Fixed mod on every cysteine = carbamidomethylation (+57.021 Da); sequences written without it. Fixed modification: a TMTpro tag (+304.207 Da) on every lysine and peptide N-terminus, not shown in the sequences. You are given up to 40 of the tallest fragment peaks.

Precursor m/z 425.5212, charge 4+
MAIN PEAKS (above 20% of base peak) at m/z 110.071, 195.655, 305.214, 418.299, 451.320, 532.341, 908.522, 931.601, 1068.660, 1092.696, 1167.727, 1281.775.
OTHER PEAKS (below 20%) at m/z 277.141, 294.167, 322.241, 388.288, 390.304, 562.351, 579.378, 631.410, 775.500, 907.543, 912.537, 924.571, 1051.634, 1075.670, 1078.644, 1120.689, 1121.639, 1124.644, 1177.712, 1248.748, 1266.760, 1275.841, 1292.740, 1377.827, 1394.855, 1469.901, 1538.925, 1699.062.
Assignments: 110.071 imm(H); 294.167 int. HR; 305.214 intact tag; 390.304 a1; 418.299 b1; 451.320 y1; 532.341 b2; 562.351 y2-NH3; 579.378 y2; 631.410 b3; 775.500 y4; 907.543 b5-NH3; 924.571 b5; 931.601 y5; 1051.634 y6-NH3; 1068.660 y6; 1092.696 a7; 1120.689 b7; 1167.727 y7; 1248.748 b8; 1281.775 y8; 1699.062 precursor
Candidates:
1. INVHRPVQK | 0.99
Modified residues: only the fixed ones | Formula: C64[13C]14H133N19[15N]4O18 | Precursor error: +0.4 ppm | Explained intensity: 70% | Backbone bonds with an ion: 7 of 8 | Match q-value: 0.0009 | Source protein: FHF complex subunit HOOK interacting protein 2A (Fhip2a, D4A3I5) | Neutral mass: 1698.056 Da

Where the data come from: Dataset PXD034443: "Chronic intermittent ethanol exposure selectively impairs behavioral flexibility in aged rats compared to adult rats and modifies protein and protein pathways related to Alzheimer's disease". Material from Rattus norvegicus was analysed. The sample: material: hippocampus; time: aged (70 weeks old at start); tmt mix: ethanol gavage and water gavage rats; fraction: 16. Proteins were cut into peptides with trypsin. The instrument in this experiment was Q Exactive HF.